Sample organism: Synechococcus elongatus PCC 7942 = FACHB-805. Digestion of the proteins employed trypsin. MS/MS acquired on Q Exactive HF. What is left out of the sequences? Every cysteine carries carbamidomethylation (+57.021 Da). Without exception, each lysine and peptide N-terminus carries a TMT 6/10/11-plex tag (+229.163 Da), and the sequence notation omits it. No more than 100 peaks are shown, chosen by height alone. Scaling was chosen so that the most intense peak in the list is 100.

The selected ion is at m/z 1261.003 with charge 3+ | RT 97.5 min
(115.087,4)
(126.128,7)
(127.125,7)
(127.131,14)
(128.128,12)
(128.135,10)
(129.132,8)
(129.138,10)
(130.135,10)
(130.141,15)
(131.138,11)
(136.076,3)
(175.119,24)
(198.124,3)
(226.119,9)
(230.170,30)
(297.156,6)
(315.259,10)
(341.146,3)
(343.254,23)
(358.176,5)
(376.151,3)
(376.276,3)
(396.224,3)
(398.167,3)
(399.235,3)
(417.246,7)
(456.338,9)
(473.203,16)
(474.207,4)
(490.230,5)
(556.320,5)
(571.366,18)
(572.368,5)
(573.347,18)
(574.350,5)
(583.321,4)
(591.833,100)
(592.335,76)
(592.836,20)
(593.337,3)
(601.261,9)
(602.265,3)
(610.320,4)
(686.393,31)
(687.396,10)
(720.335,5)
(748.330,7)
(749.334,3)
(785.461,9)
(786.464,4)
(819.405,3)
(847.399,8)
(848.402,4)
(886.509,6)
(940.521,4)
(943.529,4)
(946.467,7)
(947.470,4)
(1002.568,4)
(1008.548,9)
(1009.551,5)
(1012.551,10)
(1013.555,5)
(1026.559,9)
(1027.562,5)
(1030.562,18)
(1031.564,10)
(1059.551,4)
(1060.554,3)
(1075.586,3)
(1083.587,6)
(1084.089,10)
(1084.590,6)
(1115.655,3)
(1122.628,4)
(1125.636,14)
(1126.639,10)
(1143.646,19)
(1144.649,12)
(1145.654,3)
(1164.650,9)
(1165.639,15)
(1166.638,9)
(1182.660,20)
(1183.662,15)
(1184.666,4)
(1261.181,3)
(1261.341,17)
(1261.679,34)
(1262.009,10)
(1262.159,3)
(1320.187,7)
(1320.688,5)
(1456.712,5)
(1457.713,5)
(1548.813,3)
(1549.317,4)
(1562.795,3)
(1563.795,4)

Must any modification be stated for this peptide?
The answer is no.

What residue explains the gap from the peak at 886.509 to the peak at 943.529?
For a gap of 57.020, the match is glycine (G), with residue mass 57.021.

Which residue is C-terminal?
Arginine (R).

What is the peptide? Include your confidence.
LIDDVTGSLPPYDQFVVLGPQDPQAVVDRIER
Confidence in the match: very strong, 99%
Other contenders: none close

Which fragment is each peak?
126.128 → reporter ion
127.125 → reporter ion
127.131 → reporter ion
128.128 → reporter ion
128.135 → reporter ion
129.132 → reporter ion
129.138 → reporter ion
130.135 → reporter ion
130.141 → reporter ion
131.138 → reporter ion
136.076 → Y immonium
175.119 → y1
198.124 → internal PQ-CO
226.119 → internal PQ
230.170 → intact tag
297.156 → internal PQA
315.259 → a1
341.146 → internal PQD
343.254 → b1
358.176 → internal PPY
376.151 → internal PYD
396.224 → internal LGPQ
398.167 → internal GPQD
399.235 → y3-H2O
417.246 → y3
456.338 → b2
473.203 → internal PPYD
474.207 → internal PPYD M+1
490.230 → internal DQFV
556.320 → y4-NH3
571.366 → b3
572.368 → b3 M+1
573.347 → y4
574.350 → y4 M+1
583.321 → y10-NH3^2
591.833 → y10^2
592.335 → y10^2 M+1
592.836 → y10^2 M+2
593.337 → y10^2 M+3
601.261 → internal PPYDQ
602.265 → internal PPYDQ M+1
610.320 → internal PQAVVD
686.393 → b4
687.396 → b4 M+1
748.330 → internal PPYDQF
749.334 → internal PPYDQF M+1
785.461 → b5
786.464 → b5 M+1
886.509 → b6
940.521 → y8-NH3
943.529 → b7
1002.568 → a8
1012.551 → b8-H2O
1013.555 → b8-H2O M+1
1030.562 → b8
1031.564 → b8 M+1
1083.587 → y19^2
1084.089 → y19^2 M+1
1084.590 → y19^2 M+2
1115.655 → a9
1125.636 → b9-H2O
1126.639 → b9-H2O M+1
1143.646 → b9
1144.649 → b9 M+1
1145.654 → b9 M+2
1164.650 → y10-H2O
1165.639 → y10-NH3
1166.638 → y10-NH3 M+1
1182.660 → y10
1183.662 → y10 M+1
1184.666 → y10 M+2
1562.795 → y14-NH3
1563.795 → y14-NH3 M+1

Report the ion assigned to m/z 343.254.
The peak at m/z 343.254 is the ion b1, which here means the first residue (L), charge 1+.

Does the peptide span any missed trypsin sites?
Missed cleavages: 1; C-terminal to R29.

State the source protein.
F420-0:Gamma-glutamyl ligase (Synpcc7942_2400, Q31KI9), residues 299 to 330 (shared; other genes: 1).